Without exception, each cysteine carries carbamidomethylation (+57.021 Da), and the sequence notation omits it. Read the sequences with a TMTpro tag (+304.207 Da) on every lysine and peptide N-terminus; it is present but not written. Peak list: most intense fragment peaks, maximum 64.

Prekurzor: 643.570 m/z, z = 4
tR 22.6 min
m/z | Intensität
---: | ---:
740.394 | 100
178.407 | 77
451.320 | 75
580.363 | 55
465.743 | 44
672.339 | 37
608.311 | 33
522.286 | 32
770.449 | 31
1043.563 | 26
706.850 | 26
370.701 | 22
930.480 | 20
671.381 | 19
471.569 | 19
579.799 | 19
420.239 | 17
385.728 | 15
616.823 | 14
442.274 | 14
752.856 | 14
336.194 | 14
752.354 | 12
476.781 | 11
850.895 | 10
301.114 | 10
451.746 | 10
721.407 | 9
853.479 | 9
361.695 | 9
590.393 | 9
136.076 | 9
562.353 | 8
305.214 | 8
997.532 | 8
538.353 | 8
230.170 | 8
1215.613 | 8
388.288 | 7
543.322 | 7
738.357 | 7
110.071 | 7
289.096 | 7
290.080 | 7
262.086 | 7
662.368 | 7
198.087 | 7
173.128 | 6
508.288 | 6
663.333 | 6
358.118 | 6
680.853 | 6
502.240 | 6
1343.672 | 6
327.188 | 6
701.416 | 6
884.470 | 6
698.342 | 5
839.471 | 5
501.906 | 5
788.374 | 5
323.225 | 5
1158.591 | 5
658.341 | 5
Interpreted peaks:
ion	m/z
y1 +K	451.32
y2 +E	580.36
y3 +C	740.39
y3^2	370.70
y4 +I	853.48
y6 +GS	997.53
b1 +H	442.27
b2 +T	543.32
b3 +Q	671.38
b3^2	336.19
b4 +V	770.45
b4^2	385.73
b5 +C	930.48
b5^2	465.74
b6 +I	1043.56
b6^2	522.29
b7 +N(deam)	1158.59
b7^2	579.80
b8 +G	1215.61
b8^2	608.31
b9 +Q	1343.67
b9^2	672.34
b10^2 +C	752.35
y2-H2O	562.35
y3-H2O^2	361.70
y10-H2O^2	698.34
b3-H2O^2	327.19
b9-H2O^2	663.33
b13-H2O^2	850.90
internal CE-CO	262.09
internal QC	289.10
internal CE	290.08
internal N(deam)GQ	301.11
imm. H	110.07
whole tag	305.21
b10^2 13C	752.86
Candidate: HTQVCIN(deam)GQCAGSICEK, probability 0.99
Modifications: deamidation on N7
Formula: C93[13C]14H177N27[15N]4O35S3
Bond coverage: 15 of 16
Protein's organism: Homo sapiens

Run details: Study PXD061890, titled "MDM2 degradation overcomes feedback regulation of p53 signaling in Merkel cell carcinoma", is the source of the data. The sample analysed here came from Homo sapiens. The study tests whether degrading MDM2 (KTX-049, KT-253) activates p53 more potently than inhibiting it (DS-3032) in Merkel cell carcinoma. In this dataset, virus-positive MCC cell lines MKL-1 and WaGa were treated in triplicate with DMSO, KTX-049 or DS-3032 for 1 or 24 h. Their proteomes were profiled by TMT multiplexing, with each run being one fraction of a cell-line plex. Proteins were subjected to digestion with trypsin. Mass spectrometer: Orbitrap Fusion Lumos. Fragmentation method: HCD.